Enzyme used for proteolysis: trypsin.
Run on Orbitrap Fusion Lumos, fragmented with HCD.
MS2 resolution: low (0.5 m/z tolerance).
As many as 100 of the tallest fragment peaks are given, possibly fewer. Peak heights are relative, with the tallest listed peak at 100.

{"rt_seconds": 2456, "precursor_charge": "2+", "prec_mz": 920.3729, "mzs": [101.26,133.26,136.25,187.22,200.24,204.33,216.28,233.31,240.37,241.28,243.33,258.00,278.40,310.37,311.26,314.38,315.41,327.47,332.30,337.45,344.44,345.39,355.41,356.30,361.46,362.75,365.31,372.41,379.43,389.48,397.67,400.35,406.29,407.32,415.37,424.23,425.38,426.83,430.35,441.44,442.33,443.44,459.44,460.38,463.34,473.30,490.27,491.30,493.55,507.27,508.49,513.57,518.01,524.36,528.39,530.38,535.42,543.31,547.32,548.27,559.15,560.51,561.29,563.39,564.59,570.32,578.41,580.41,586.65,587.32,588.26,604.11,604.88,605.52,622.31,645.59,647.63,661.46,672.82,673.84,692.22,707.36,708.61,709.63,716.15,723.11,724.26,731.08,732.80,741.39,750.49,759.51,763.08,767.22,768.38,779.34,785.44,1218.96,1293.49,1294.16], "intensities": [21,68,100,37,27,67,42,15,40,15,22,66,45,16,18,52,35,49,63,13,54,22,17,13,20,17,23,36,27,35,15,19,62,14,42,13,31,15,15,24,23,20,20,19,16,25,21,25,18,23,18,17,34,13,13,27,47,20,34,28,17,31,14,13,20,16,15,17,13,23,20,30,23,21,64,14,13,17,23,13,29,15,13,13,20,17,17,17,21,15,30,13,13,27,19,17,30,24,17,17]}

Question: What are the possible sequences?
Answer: YNQESYGSSGGYSQQAN (firm)

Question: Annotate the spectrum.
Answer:
133.26  y1
204.33  y2
278.40  b2
314.38  y3-H2O
332.30  y3
406.29  b3
407.32  b3 13C
530.38  y5-NH3
535.42  b4
547.32  y5
605.52  b5-NH3
622.31  b5
785.44  b6
1293.49  b12

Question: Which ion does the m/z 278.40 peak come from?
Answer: The peak at m/z 278.40 belongs to b2, i.e. the first 2 residues (YN), charge 1+.